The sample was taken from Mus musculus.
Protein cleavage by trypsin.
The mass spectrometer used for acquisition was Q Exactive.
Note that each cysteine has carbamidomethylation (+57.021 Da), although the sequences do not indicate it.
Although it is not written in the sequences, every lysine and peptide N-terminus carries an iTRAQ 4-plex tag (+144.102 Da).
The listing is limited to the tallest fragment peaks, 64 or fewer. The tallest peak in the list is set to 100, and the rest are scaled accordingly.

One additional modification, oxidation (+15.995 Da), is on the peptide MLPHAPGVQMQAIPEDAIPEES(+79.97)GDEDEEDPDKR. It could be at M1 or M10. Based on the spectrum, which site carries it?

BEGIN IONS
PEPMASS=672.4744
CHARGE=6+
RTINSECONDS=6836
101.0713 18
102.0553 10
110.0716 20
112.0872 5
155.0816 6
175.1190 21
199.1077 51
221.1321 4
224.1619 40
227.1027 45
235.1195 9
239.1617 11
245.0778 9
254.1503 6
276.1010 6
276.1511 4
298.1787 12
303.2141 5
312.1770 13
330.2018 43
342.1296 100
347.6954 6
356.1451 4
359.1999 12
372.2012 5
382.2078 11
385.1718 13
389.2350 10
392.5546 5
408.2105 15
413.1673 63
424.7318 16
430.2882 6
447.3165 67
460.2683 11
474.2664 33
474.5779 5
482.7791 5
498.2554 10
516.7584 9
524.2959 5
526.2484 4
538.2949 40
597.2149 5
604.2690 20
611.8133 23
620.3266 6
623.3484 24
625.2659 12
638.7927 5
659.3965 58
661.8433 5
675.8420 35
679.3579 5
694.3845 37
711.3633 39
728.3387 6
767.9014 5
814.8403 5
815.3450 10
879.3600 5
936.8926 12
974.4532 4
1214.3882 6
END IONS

It is on M10, making the peptide MLPHAPGVQM(+15.99)QAIPEDAIPEES(+79.97)GDEDEEDPDKR. For b8++ at 474.2664, b9++ at 538.2949 and b5 at 694.3845, M10 gives a match and placement on M1 gives none.

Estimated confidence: 0.99
Peaks accounted for:
- 101.0713: Imm-Q
- 102.0553: Imm-E
- 110.0716: Imm-H
- 112.0872: Imm-R-NH3
- 155.0816: internal-PG
- 175.1190: y1
- 199.1077: internal-PE-CO
- 224.1619: y2++
- 227.1027: internal-PE
- 235.1195: internal-PH
- 245.0778: internal-ED
- 254.1503: internal-PGV
- 276.1010: internal-QM(+15.99)
- 276.1511: b1
- 312.1770: b4++
- 330.2018: y4++
- 342.1296: internal-PED
- 347.6954: b5++
- 356.1451: internal-PEE
- 382.2078: internal-PGVQ
- 389.2350: b2
- 413.1673: internal-PEDA
- 424.7318: b7++
- 430.2882: y2-NH3
- 447.3165: y2
- 474.2664: b8++
- 516.7584: y7++
- 526.2484: internal-PEDAI
- 538.2949: b9++
- 611.8133: b10++
- 623.3484: b4
- 638.7927: y9++
- 659.3965: y4
- 675.8420: b11++
- 694.3845: b5
- 711.3633: b12++
- 767.9014: b13++
- 936.8926: y15-H3PO4++